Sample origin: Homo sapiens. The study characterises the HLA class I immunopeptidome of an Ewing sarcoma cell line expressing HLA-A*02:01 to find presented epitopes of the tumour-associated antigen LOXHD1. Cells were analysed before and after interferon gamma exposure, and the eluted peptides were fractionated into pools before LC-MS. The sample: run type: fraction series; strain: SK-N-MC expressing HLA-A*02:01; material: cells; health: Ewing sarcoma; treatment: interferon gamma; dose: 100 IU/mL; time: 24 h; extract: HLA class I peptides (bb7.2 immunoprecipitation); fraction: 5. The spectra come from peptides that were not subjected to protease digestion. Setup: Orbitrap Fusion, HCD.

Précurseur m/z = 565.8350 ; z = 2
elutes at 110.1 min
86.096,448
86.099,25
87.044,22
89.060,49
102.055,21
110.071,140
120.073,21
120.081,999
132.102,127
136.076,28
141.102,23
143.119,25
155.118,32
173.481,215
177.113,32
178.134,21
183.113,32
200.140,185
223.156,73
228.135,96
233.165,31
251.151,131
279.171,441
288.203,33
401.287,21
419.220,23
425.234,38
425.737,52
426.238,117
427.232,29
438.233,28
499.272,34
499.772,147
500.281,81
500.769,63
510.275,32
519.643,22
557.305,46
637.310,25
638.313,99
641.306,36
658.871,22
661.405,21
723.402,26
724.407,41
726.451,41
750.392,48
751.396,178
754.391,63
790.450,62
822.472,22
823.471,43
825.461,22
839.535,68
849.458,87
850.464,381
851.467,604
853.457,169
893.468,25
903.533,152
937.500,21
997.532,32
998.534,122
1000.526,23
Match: NILEM[+15.9949]LLRL
Assignment confidence: 0.99
Modified residues: oxidation on M5; Calculated mass: 1129.6529 Da; Precursor error: +2.2 ppm; Share of listed intensity explained: 20%
Ions assigned:
86.096,448 immonium L/I
86.099,25 unassigned
87.044,22 unassigned
89.060,49 unassigned
102.055,21 immonium E
110.071,140 unassigned
120.073,21 unassigned
120.081,999 unassigned
132.102,127 y_1
136.076,28 unassigned
141.102,23 unassigned
143.119,25 unassigned
155.118,32 unassigned
173.481,215 unassigned
177.113,32 unassigned
178.134,21 unassigned
183.113,32 unassigned
200.140,185 a_2
223.156,73 unassigned
228.135,96 b_2
233.165,31 unassigned
251.151,131 unassigned
279.171,441 unassigned
288.203,33 y_2
401.287,21 y_3
419.220,23 unassigned
425.234,38 unassigned
425.737,52 unassigned
426.238,117 unassigned
427.232,29 unassigned
438.233,28 unassigned
499.272,34 unassigned
499.772,147 unassigned
500.281,81 unassigned
500.769,63 unassigned
510.275,32 unassigned
519.643,22 unassigned
557.305,46 unassigned
637.310,25 unassigned
638.313,99 unassigned
641.306,36 unassigned
658.871,22 unassigned
661.405,21 y_5
723.402,26 unassigned
724.407,41 unassigned
726.451,41 y_6-CH4SO
750.392,48 unassigned
751.396,178 unassigned
754.391,63 unassigned
790.450,62 y_6
822.472,22 unassigned
823.471,43 unassigned
825.461,22 b_7-H2O
839.535,68 y_7-CH4SO
849.458,87 unassigned
850.464,381 unassigned
851.467,604 unassigned
853.457,169 unassigned
893.468,25 unassigned
903.533,152 y_7
937.500,21 unassigned
997.532,32 unassigned
998.534,122 unassigned
1000.526,23 unassigned